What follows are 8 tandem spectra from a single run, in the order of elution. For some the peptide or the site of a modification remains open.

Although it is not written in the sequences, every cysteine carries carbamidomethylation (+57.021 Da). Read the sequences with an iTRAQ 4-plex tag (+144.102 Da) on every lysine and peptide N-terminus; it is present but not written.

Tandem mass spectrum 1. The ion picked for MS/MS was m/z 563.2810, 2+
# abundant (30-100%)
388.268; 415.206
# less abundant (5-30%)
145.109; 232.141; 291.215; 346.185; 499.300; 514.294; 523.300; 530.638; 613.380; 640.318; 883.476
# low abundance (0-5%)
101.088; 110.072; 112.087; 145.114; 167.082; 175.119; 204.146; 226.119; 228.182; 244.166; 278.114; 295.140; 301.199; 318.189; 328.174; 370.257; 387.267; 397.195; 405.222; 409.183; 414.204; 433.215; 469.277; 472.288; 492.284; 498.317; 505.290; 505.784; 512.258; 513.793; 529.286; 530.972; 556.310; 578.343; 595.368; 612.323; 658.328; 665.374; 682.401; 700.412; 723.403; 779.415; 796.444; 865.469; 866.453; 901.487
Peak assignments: 291.215 [y1], 388.268 [y2], 613.380 [y4], 232.141 [b1], 346.185 [b2], 370.257 [y2-H2O], 498.317 [y3-H2O], 499.300 [y3-NH3], 595.368 [y4-H2O], 682.401 [y5-H3PO4], 796.444 [y6-H3PO4], 328.174 [b2-H2O], 415.206 [b3-H3PO4], 512.258 [b4-H3PO4], 640.318 [b5-H3PO4], 204.146 [a1], 318.189 [a2], 514.294 [prec-H3PO4(2+)], 226.119 [internal PQ], 145.109 [intact tag]
Potential peptides:
- SNS(+79.97)PQPK [99%]

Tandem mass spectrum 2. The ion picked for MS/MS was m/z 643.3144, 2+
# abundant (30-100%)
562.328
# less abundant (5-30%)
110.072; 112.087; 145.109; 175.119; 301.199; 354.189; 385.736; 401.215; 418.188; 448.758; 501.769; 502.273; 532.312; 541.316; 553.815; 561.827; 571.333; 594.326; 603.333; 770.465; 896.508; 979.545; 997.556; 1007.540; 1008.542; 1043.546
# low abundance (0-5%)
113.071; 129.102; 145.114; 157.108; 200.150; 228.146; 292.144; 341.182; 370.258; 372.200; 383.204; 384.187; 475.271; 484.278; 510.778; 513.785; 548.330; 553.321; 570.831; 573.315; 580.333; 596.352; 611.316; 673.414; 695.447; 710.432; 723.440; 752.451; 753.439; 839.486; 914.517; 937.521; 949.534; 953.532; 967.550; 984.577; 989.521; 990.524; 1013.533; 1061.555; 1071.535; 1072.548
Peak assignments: 175.119 [y1], 401.215 [y3], 673.414 [y4], 770.465 [y5], 385.736 [y5(2+)], 292.144 [b1], 157.108 [y1-H2O], 383.204 [y3-H2O], 384.187 [y3-NH3], 752.451 [y5-H2O], 753.439 [y5-NH3], 839.486 [y6-H3PO4], 896.508 [y7-H3PO4], 448.758 [y7-H3PO4(2+)], 418.188 [b3-H3PO4], 1013.533 [b7-H3PO4], 594.326 [prec-H3PO4(2+)], 611.316 [prec-CH4SO(2+)], 596.352 [internal PKPE], 112.087 [immonium R-NH3], 145.109 [intact tag]
Potential peptides:
- M(+15.99)GS(+79.97)PKPER [99%]

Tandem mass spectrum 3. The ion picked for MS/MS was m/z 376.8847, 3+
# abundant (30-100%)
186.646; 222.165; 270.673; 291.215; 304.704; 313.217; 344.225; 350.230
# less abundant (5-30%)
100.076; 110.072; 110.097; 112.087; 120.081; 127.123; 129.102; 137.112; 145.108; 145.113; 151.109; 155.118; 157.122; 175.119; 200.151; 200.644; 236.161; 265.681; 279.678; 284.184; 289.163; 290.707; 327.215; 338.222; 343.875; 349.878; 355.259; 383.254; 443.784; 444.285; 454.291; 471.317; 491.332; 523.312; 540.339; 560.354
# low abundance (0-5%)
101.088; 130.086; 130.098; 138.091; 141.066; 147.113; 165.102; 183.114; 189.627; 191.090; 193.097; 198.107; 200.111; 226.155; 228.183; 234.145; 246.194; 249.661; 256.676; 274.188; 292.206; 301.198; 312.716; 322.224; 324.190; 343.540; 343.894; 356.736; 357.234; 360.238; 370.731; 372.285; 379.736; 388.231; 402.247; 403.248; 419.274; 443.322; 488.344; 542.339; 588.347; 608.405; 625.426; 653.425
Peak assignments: 291.215 [y1], 189.627 [y2(2+)], 491.332 [y3], 151.109 [b1(2+)], 200.644 [b2(2+)], 471.317 [b3], 236.161 [b3(2+)], 274.188 [y1-NH3], 360.238 [y2-H2O], 560.354 [y4-H3PO4], 383.254 [b2-NH3], 454.291 [b3-NH3], 540.339 [b4-H3PO4], 270.673 [b4-H3PO4(2+)], 653.425 [b5-H3PO4], 327.215 [b5-H3PO4(2+)], 370.731 [b6-H3PO4(2+)], 372.285 [a2], 443.322 [a3], 344.225 [prec-H3PO4(3+)], 112.087 [immonium R-NH3], 145.108 [intact tag]
Potential peptides:
- RVAS(+79.97)LSK [99%]

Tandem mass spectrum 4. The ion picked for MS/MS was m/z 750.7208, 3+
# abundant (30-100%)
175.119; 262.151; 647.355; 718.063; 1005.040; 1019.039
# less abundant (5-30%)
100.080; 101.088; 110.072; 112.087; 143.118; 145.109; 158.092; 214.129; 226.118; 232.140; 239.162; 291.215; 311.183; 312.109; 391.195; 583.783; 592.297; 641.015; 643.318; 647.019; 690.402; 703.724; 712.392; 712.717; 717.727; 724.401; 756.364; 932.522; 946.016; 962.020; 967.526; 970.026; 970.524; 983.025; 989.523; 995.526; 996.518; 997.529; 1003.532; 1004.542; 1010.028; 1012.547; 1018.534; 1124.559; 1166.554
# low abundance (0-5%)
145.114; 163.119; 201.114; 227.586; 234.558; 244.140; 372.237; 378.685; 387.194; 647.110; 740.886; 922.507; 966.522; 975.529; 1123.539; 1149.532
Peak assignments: 175.119 [y1], 262.151 [y2], 391.195 [y3], 387.194 [y6(2+)], 592.297 [y10(2+)], 970.026 [y16(2+)], 647.019 [y16(3+)], 312.109 [b1], 966.522 [b6], 158.092 [y1-NH3], 244.140 [y2-H2O], 756.364 [y6-NH3], 378.685 [y6-NH3(2+)], 1166.554 [y10-NH3], 583.783 [y10-NH3(2+)], 740.886 [y13-H2O(2+)], 311.183 [b2-H3PO4], 690.402 [b11-H3PO4(2+)], 946.016 [b15-H3PO4(2+)], 989.523 [b16-H3PO4(2+)], 718.063 [prec-H3PO4(3+)], 112.087 [immonium R-NH3], 145.109 [intact tag], 647.355 [y16(3+)+i], 967.526 [b6+i], 970.524 [y16(2+)+i]
Potential peptides:
- S(+79.97)PAKTITPQNAPREESR [98%]

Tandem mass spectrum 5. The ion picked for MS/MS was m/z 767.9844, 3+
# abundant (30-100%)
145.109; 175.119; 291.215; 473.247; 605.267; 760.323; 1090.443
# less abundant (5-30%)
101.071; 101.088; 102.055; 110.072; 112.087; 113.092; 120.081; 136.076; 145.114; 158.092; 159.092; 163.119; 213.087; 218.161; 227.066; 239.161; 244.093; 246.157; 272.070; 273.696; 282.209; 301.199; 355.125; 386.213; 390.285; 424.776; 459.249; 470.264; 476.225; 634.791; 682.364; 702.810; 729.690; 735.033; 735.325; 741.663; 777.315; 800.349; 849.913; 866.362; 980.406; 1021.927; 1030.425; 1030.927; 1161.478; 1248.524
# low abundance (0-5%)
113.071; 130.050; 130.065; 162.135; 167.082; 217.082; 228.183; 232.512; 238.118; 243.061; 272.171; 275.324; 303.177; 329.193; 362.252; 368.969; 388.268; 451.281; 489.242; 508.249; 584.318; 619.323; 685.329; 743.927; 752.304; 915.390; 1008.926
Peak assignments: 175.119 [y1], 476.225 [y3], 605.267 [y4], 777.315 [y6], 1090.443 [y9], 1161.478 [y10], 702.810 [y12(2+)], 760.323 [y13(2+)], 866.362 [y15(2+)], 246.157 [b1], 158.092 [y1-NH3], 329.193 [b2-H2O], 386.213 [b3-H2O], 473.247 [b4-H3PO4], 685.329 [b6-H3PO4], 800.349 [b7-H3PO4], 218.161 [a1], 735.325 [prec-H3PO4(3+)], 213.087 [internal PD], 217.082 [internal SE], 102.055 [immonium E], 112.087 [immonium R-NH3], 159.092 [immonium W], 145.109 [intact tag]
Potential peptides:
- TTGS(+79.97)PDDRSAPSEGDEWDR [80%]
- TT(+79.97)GSPDDRSAPSEGDEWDR [20%]
The doubt is over which residue is modified.

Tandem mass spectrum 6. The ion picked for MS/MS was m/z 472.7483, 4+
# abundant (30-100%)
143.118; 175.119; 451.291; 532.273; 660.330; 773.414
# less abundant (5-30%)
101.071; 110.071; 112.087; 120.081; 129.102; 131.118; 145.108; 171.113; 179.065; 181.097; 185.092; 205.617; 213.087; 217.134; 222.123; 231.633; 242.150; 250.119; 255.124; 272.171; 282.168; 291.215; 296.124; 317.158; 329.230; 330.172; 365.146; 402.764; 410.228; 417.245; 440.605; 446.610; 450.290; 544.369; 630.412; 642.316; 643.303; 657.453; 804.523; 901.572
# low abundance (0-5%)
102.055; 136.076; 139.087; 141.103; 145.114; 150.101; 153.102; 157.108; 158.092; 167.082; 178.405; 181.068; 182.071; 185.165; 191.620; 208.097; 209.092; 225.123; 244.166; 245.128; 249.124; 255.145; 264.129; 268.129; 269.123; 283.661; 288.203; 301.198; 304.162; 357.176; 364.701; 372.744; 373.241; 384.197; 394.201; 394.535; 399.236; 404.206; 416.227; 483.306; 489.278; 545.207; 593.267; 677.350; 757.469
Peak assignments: 175.119 [y1], 272.171 [y2], 544.369 [y3], 657.453 [y4], 329.230 [y4(2+)], 804.523 [y5], 402.764 [y5(2+)], 901.572 [y6], 451.291 [y6(2+)], 301.198 [y6(3+)], 282.168 [b1], 410.228 [b2], 205.617 [b2(2+)], 157.108 [y1-H2O], 158.092 [y1-NH3], 255.145 [y2-NH3], 677.350 [b5-H3PO4], 630.412 [internal PFLK], 101.071 [immonium Q], 110.071 [immonium H], 112.087 [immonium R-NH3], 120.081 [immonium F], 145.108 [intact tag]
Potential peptides:
- HQPST(+79.97)PDPFLKPR [65%]
- HQPS(+79.97)TPDPFLKPR [35%]
The doubt is over which residue is modified.

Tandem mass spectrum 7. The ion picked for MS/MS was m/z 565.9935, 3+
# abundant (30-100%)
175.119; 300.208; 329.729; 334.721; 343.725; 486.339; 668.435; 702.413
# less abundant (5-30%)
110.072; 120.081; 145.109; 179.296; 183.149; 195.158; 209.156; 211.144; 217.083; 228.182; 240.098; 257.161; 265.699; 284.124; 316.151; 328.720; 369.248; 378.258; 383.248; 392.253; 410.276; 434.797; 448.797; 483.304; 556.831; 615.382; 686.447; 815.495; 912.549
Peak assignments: 175.119 [y1], 486.339 [y4], 615.382 [y5], 702.413 [y6], 815.495 [y7], 912.549 [y8], 209.156 [b1(2+)], 265.699 [b2(2+)], 257.161 [y2-NH3], 300.208 [b3-H3PO4(2+)], 686.447 [b4-H3PO4], 343.725 [b4-H3PO4(2+)], 392.253 [b5-H3PO4(2+)], 448.797 [b6-H3PO4(2+)], 556.831 [b8-H3PO4(2+)], 183.149 [internal PL-CO], 211.144 [internal PL], 217.083 [internal SE], 316.151 [internal SEV], 145.109 [intact tag]
Potential peptides:
- KLS(+79.97)SPLSEVIVR [65%]
- KLSS(+79.97)PLSEVIVR [35%]
The doubt is over which residue is modified.

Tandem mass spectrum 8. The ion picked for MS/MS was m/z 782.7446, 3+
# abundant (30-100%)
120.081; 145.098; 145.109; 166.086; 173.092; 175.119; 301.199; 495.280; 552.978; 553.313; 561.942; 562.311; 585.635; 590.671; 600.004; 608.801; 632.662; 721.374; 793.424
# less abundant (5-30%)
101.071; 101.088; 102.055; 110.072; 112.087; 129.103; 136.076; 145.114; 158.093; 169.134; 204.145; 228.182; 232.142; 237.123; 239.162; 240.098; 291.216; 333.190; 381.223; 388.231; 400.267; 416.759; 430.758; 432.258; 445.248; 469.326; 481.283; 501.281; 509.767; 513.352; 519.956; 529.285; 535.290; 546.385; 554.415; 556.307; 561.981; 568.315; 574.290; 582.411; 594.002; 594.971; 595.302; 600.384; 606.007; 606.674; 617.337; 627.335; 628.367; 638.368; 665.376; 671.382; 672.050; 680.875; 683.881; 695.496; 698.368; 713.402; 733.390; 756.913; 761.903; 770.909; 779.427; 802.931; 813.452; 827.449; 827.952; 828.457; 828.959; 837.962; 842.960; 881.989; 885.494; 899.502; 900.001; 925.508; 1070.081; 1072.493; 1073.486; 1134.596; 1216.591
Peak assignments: 166.086 [y1], 237.123 [y2], 232.142 [b1], 333.190 [b2], 432.258 [b3], 733.390 [b6], 445.248 [b7(2+)], 509.767 [b8(2+)], 574.290 [b9(2+)], 501.281 [b4-H2O], 1216.591 [b10-H3PO4], 608.801 [b10-H3PO4(2+)], 793.424 [b12-H3PO4(2+)], 842.960 [b13-H3PO4(2+)], 899.502 [b14-H3PO4(2+)], 204.145 [a1], 469.326 [internal PKV], 582.411 [internal PKVL], 695.496 [internal PKVLI], 102.055 [immonium E], 112.087 [immonium R-NH3], 120.081 [immonium F], 145.109 [intact tag], 900.001 [b14-H3PO4(2+)+i]
Potential peptides:
- STVSVDREES(+79.97)PKVLITAF [99%]

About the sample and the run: Species of origin: Mus musculus. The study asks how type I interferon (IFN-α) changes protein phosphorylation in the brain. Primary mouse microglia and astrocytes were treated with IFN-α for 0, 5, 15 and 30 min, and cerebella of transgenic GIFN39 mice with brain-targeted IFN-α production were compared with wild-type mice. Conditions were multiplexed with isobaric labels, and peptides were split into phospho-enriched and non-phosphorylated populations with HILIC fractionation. The enzyme used for digestion was trypsin. Acquired on Q Exactive.